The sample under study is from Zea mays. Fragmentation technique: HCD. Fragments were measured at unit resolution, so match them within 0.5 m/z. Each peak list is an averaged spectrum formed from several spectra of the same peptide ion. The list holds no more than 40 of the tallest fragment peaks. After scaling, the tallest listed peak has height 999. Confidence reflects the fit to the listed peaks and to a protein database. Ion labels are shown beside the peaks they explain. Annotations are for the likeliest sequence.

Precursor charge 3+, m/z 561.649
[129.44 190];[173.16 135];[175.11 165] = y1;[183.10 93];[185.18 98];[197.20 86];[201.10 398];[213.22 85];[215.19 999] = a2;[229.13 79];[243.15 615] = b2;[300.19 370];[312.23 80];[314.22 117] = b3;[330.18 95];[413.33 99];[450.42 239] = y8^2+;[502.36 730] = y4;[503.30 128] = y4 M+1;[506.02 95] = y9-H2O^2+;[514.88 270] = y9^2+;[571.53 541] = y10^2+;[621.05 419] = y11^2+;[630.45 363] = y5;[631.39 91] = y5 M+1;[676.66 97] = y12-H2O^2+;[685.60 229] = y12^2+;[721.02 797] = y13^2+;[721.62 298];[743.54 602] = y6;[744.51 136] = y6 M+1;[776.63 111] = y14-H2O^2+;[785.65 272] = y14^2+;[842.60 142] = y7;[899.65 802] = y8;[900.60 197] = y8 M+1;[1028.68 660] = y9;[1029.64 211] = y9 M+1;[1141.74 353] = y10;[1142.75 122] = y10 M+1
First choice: LEAEVLEGVLKPTER (0.99)
Formula: C74H127N19O25
Order not shown by the fragments: P12-E14